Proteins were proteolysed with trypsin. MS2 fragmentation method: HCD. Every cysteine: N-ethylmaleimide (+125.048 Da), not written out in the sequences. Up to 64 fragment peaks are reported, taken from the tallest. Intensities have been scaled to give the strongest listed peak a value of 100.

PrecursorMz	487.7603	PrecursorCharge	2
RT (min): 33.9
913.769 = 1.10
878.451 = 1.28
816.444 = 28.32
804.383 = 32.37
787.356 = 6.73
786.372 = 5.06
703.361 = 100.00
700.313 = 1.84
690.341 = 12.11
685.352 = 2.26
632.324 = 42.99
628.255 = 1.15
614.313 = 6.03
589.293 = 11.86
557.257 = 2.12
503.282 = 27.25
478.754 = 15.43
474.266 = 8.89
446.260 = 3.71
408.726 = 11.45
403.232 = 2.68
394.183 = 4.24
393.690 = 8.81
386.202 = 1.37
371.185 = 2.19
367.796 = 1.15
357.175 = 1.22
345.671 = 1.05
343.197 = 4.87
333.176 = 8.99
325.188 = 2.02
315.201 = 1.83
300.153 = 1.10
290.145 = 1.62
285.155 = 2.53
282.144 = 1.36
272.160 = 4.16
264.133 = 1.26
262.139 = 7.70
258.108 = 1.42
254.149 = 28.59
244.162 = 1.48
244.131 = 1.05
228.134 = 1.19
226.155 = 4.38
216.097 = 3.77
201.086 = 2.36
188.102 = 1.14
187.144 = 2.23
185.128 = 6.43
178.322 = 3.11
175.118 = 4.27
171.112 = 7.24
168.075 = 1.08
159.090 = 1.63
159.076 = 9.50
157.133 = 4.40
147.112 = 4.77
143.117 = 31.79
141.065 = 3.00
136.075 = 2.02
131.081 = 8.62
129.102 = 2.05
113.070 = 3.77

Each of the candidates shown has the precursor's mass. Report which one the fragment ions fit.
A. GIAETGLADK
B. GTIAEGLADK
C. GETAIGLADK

Choice B, GTIAEGLADK. Matching b and y ions: 7 for A, 12 for B and 5 for C.

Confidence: 99%
Peaks accounted for: 129.102 is y1-H2O, 131.081 is a2, 141.065 is b2-H2O, 147.112 is y1, 157.133 is internal IA-CO, 159.076 is b2, 185.128 is internal IA, 201.086 is internal AE, 244.131 is y2-H2O, 244.162 is a3, 254.149 is b3-H2O, 258.108 is internal AEG, 262.139 is y2, 272.160 is b3, 282.144 is internal EGL-H2O, 300.153 is internal EGL, 315.201 is a4, 325.188 is b4-H2O, 333.176 is y3, 343.197 is b4, 357.175 is internal GLAD, 408.726 is y8++, 446.260 is y4, 478.754 is p-H2O++, 503.282 is y5, 614.313 is y6-H2O, 632.324 is y6, 685.352 is y7-H2O, 703.361 is y7, 816.444 is y8
Apparently also in the isolation window: GINTDALDR [z=2] - 171.112 is b2, 175.118 is y1, 285.155 is b3, 290.145 is y2, 386.202 is b4, 474.266 is y4, 589.293 is y5, 690.341 is y6, 804.383 is y7